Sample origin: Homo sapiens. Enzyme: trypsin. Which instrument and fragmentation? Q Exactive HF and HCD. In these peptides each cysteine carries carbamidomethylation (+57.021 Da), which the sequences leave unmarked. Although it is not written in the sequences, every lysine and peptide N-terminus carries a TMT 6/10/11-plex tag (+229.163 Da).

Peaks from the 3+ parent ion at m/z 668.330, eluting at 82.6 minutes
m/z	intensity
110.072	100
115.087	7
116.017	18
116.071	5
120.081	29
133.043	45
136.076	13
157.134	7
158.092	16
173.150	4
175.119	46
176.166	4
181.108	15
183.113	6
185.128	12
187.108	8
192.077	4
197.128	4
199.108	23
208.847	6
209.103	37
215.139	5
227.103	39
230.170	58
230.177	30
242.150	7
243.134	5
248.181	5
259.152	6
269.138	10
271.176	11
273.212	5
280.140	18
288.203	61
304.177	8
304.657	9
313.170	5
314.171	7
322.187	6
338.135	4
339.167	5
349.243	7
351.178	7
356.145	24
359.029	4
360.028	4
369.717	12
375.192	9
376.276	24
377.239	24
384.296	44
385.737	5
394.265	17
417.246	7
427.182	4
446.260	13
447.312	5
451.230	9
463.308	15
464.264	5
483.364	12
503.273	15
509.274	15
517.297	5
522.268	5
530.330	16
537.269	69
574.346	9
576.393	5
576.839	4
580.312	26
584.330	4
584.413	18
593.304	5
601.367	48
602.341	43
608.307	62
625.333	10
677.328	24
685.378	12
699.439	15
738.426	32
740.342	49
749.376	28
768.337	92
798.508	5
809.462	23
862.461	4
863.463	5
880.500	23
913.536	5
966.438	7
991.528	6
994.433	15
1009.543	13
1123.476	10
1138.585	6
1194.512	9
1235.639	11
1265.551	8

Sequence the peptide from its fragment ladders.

A precursor at m/z 668.330 with charge 3+ means a neutral mass of 2001.968 Da.

y ions read from the C-terminal end; the starting point is water plus a proton (19.018):
y1 175.119: +156.101 = R
y2 288.203: +113.084 = L/I
y3 417.246: +129.043 = E
y4 530.330: +113.084 = L/I
y5 601.367: +71.037 = A
y6 738.426: +137.059 = H
y7 809.462: +71.036 = A
y8 880.500: +71.038 = A
y9 1009.543: +129.043 = E
y10 1138.585: +129.042 = E
y11 1235.639: +97.054 = P
From the final y ion to the whole peptide (MH+): 767.34 = a stretch of undetermined residues

From a start of one proton (1.007), the b ions read from the N-terminal end:
b1 377.239: +376.232 = F with the terminal +229.16
b2 537.269: +160.030 = C(+57.02)
b3 608.307: +71.038 = A
b4 768.337: +160.030 = C(+57.02)
b6 994.433: +226.096 = possibly E + P (order not shown)
b7 1123.476: +129.043 = E
b8 1194.512: +71.036 = A
b9 1265.551: +71.039 = A

Spectrum assigned to FCACPEEAAHALELR (calc. 2001.960 Da). Telling L from I takes more than these masses.

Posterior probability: 99%
Peak annotations:
| m/z | ion |
|---|---|
| 110.072 | imm H |
| 120.081 | imm F |
| 133.043 | imm C(cam) |
| 157.134 | internal AL-CO |
| 158.092 | y1-NH3 |
| 175.119 | y1 |
| 181.108 | internal AH-CO |
| 185.128 | internal AL |
| 199.108 | internal PE-CO |
| 209.103 | internal AH |
| 215.139 | internal LE-CO |
| 227.103 | internal PE |
| 230.170 | cleaved tag |
| 243.134 | internal LE |
| 271.176 | y2-NH3 |
| 280.140 | internal AAH |
| 288.203 | y2 |
| 314.171 | internal ALE |
| 322.187 | internal HAL |
| 338.135 | internal PEE-H2O |
| 349.243 | a1 |
| 351.178 | internal AAHA |
| 356.145 | internal PEE |
| 369.717 | y6++ |
| 377.239 | b1 |
| 417.246 | y3 |
| 427.182 | internal PEEA |
| 451.230 | internal HALE |
| 509.274 | a2 |
| 530.330 | y4 |
| 537.269 | b2 |
| 580.312 | a3 |
| 601.367 | y5 |
| 608.307 | b3 |
| 738.426 | y6 |
| 740.342 | a4 |
| 768.337 | b4 |
| 809.462 | y7 |
| 880.500 | y8 |
| 966.438 | a6 |
| 991.528 | y9-H2O |
| 994.433 | b6 |
| 1009.543 | y9 |
| 1123.476 | b7 |
| 1138.585 | y10 |
| 1194.512 | b8 |
| 1235.639 | y11 |
| 1265.551 | b9 |